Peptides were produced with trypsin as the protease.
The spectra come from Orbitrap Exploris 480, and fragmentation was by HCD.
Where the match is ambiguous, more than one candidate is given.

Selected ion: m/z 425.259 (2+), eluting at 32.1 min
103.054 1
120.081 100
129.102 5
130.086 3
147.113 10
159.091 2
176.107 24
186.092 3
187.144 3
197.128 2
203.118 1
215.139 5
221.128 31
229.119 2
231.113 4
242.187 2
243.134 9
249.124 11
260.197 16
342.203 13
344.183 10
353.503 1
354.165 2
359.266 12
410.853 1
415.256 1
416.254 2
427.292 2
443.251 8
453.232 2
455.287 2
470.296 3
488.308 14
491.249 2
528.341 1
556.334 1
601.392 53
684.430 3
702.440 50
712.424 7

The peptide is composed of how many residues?
7 residues.

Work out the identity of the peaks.
147.113 y1 +K, 260.197 y2 +L, 359.266 y3 +V, 488.308 y4 +E, 601.392 y5 +L, 702.440 y6 +T, 249.124 b2 +FT, 491.249 b4 +LE, 129.102 y1-H2O, 130.086 y1-NH3, 242.187 y2-H2O, 470.296 y4-H2O, 684.430 y6-H2O, 231.113 b2-H2O, 221.128 a2, 416.254 parent-H2O++, 187.144 int(TL-CO), 197.128 int(TL-H2O), 215.139 int(TL), 229.119 int(EV), 243.134 int(LE), 342.203 int(LEV), 344.183 int(TLE), 443.251 int(TLEV), 455.287 int(LEVL), 120.081 imm. F

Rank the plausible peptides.
FTLEVLK (0.99)

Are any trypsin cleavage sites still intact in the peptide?
Count: 0.